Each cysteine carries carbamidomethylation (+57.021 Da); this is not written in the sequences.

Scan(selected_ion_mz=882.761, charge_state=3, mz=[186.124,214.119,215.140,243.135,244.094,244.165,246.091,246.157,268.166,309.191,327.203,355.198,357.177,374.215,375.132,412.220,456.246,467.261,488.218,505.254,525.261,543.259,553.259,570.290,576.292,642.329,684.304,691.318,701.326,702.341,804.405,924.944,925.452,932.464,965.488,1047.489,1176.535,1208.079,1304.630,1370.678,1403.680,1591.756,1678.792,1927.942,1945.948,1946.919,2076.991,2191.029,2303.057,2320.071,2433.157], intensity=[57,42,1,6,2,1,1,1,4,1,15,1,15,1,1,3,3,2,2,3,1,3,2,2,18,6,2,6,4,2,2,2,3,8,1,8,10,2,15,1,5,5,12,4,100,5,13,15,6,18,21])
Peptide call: NVIENMPGLSGMVKEDQLDAMQAR - 99%
Modified residues: none | Chemical formula: C109H184N32O38S3 | Calculated monoisotopic mass: 2645.2611 Da | Cleavages seen: 19 of 23 | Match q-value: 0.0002 | Precursor neutral mass: 2645.261 Da
Annotation: y2 (246.157), y3 (374.215), y4 (505.254), y5 (576.292), y6 (691.318), y7 (804.405), y8 (932.464), y9 (1047.489), y10 (1176.535), y11 (1304.630), y12 (1403.680), y14 (1591.756), y15 (1678.792), y17^2 (924.944), y18 (1945.948), y19 (2076.991), y20 (2191.029), y21 (2320.071), y22 (2433.157), b2 (214.119), b3 (327.203), b4 (456.246), b5 (570.290), b6 (701.326), y18-H2O (1927.942), y21-NH3 (2303.057), y22-H2O^2 (1208.079), b3-H2O (309.191), b5-NH3 (553.259), b6-NH3 (684.304), a2 (186.124), int IE-CO (215.140), int IE (243.135), int EN (244.094), int NM (246.091), int PGL (268.166), int PGLS (355.198), int IEN (357.177), int ENM (375.132), int PGLSG (412.220), int IENM (488.218), int PGLSGM (543.259), y17^2+i (925.452)

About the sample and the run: The sample was sourced from Nitrososphaera viennensis EN76. Digestion of the proteins employed trypsin. For these measurements the instrument was Q Exactive Plus. Fragments with a clear isotope pattern were recalculated as singly charged ions.